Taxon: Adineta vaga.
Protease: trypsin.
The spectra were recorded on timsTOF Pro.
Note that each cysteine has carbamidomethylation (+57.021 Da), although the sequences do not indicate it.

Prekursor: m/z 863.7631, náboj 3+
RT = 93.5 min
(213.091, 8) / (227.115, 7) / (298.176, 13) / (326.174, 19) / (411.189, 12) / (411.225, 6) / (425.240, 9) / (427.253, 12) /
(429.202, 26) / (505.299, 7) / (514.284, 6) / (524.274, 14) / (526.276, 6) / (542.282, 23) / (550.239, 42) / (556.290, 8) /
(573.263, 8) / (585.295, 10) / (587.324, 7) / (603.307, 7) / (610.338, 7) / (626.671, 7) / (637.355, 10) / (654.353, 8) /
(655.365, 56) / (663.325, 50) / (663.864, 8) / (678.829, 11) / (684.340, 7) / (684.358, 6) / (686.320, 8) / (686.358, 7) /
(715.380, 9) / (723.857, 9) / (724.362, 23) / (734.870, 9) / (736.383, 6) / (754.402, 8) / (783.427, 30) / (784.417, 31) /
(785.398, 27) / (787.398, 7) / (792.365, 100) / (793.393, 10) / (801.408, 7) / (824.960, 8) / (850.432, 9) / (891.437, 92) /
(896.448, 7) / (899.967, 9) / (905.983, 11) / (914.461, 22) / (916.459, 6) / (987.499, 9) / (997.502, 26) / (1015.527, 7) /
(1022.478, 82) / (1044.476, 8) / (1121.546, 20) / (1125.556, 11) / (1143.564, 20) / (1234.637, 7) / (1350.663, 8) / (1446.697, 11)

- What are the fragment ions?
  326.174: int PDI
411.189: b4-H2O
425.240: int PDIV
427.253: int AEII
429.202: b4
514.284: a5
524.274: b5-H2O
542.282: b5
550.239: y4
637.355: b6-H2O
655.365: b6
663.325: y5
723.857: y12++
783.427: b7
792.365: y6
891.437: y7
896.448: b8-H2O
914.461: b8
997.502: b9-H2O
1015.527: b9
1022.478: y8
1121.546: y9
1125.556: b10-H2O
1143.564: b10
1234.637: y10
1446.697: y12

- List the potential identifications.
  1. EVAEIIQMTQPDIVMVELCQSR, very strong

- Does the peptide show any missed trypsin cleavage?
  None present.

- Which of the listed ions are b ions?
  b4, b5, b6, b7, b8, b9 and b10.